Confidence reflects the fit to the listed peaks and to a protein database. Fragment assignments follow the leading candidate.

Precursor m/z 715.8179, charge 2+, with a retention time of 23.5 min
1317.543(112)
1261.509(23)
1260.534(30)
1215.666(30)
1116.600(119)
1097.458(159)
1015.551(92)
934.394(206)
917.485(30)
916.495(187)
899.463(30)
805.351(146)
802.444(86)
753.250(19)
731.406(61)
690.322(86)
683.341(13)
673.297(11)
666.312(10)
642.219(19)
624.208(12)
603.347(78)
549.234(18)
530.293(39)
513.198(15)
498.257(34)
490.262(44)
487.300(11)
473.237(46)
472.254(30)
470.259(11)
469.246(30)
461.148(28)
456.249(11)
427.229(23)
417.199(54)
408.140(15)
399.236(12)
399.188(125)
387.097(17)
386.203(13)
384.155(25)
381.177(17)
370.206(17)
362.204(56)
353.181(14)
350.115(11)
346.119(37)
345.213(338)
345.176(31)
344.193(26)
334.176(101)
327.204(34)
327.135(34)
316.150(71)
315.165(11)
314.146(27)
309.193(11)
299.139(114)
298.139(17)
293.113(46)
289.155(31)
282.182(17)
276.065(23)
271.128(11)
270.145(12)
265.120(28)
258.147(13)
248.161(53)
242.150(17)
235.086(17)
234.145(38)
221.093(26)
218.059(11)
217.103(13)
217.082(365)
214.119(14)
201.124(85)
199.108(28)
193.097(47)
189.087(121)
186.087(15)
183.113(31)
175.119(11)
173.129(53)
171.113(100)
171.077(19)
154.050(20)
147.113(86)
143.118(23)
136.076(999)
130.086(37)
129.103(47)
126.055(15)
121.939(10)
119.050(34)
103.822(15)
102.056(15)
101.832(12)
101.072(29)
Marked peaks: 101.072 (immonium Q) | 102.056 (immonium E) | 129.103 (y(1)-H2O) | 130.086 (y(1)-NH3) | 136.076 (immonium Y) | 143.118 (a(2)) | 147.113 (y(1)) | 171.113 (b(2)) | 186.087 (int(GQ)) | 193.097 (int(GY-CO)) | 199.108 (int(PT)) | 218.059 (int(C[Carbamidomethyl]G)) | 221.093 (int(GY)) | 248.161 (y(2)) | 265.120 (int(YE-CO)) | 276.065 (int(DC[Carbamidomethyl])) | 293.113 (int(YE)) | 299.139 (int(YY-CO)) | 327.135 (int(YY)) | 327.204 (y(3)-H2O) | 334.176 (b(3)) | 345.213 (y(3)) | 346.119 (int(C[Carbamidomethyl]GQ)) | 384.155 (int(GYY)) | 408.140 (int(YED)) | 456.249 (y(4)-NH3) | 461.148 (int(DC[Carbamidomethyl]GQ)) | 513.198 (int(GYYE)) | 530.293 (y(5)) | 549.234 (y(9) 2+) | 673.297 (y(6)-NH3) | 690.322 (y(6)) | 805.351 (y(7)) | 934.394 (y(8)) | 1097.458 (y(9)) | 1317.543 (y(11))
Peptide candidates: {"IGYYEDC[Carbamidomethyl]GQPTK": "confident"}
Modified residues: carbamidomethylation on C7 | Error: +2.0 ppm | Intensity explained: 55% | Backbone bonds with an ion: 10 of 11 | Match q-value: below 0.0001 | Neutral mass: 1429.621 Da | Stretches of unproven order: G8-Q9
Probably mixed in: SEVTVNAQLQQSK (2+, m/z 716.38): 217.082 (b(2)) | 234.145 (y(2)) | 316.150 (b(3)) | 362.204 (y(3)) | 417.199 (b(4)) | 490.262 (y(4)) | 603.347 (y(5)) | 731.406 (y(6)) | 802.444 (y(7)) | 1015.551 (y(9)) | 1116.600 (y(10)) | 1215.666 (y(11))

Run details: Enzyme: trypsin. Fragmentation method: HCD.